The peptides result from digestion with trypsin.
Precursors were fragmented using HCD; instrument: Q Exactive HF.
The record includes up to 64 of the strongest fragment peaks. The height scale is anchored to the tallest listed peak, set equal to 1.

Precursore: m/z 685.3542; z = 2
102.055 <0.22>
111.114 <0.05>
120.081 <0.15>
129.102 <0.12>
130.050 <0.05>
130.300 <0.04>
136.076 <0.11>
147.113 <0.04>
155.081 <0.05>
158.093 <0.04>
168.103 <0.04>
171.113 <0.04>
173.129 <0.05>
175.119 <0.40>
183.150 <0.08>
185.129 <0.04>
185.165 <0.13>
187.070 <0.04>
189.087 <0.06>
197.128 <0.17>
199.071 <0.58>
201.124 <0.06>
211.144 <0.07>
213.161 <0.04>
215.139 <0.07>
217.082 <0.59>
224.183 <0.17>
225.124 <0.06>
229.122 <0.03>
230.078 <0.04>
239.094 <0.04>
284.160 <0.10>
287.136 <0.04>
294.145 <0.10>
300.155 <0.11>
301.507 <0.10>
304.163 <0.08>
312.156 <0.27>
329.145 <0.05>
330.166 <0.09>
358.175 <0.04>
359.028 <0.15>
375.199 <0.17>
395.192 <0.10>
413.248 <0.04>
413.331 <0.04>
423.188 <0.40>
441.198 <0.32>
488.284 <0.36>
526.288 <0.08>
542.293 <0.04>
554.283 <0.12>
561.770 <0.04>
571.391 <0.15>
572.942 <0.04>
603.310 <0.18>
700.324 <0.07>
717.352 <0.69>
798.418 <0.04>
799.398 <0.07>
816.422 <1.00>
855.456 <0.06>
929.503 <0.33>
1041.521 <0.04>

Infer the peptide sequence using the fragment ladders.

Precursor m/z = 685.3542, charge = 2+, neutral mass = 1368.694 Da.

y series, reading in from the C-terminus, initial value water plus a proton (19.018):
y1 175.119: +156.101 = R
y2 304.163: +129.044 = E
y3 375.199: +71.036 = A
y4 488.284: +113.085 = L/I
y5 603.310: +115.026 = D
y6 717.352: +114.042 = N
y7 816.422: +99.070 = V
y8 929.503: +113.081 = L/I
Taking the last y ion from MH+ leaves 440.20 = an unread stretch

b series, reading in from the N-terminus, initial value a proton (1.007):
b? 225.124: +224.117 = an unread stretch
b? 312.156: +87.032 = S
b? 441.198: +129.042 = E
b? 554.283: +113.085 = L/I

Partial sequence: {224.117}SELVNDLAER. Read L as L or I.

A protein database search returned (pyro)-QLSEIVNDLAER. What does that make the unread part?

224.117 = (pyro)-QL (calculated 224.116)
The whole peptide comes to 1368.689 Da, against 1368.694 measured.

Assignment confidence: confident, 99%
Annotation: 175.119 y1, 304.163 y2, 375.199 y3, 488.284 y4, 603.310 y5, 717.352 y6, 816.422 y7, 929.503 y8, 225.124 b2, 312.156 b3, 441.198 b4, 554.283 b5, 158.093 y1-NH3, 287.136 y2-NH3, 358.175 y3-NH3, 700.324 y6-NH3, 798.418 y7-H2O, 799.398 y7-NH3, 1041.521 y9-NH3, 294.145 b3-H2O, 423.188 b4-H2O, 197.128 a2, 284.160 a3, 526.288 a5, 173.129 int LS-CO, 185.129 int LA, 185.165 int IV-CO, 189.087 int SE-CO, 199.071 int SE-H2O, 201.124 int LS, 213.161 int IV, 217.082 int SE, 230.078 int ND, 300.155 int DLA, 329.145 int VND, 330.166 int LSE, 102.055 imm(E)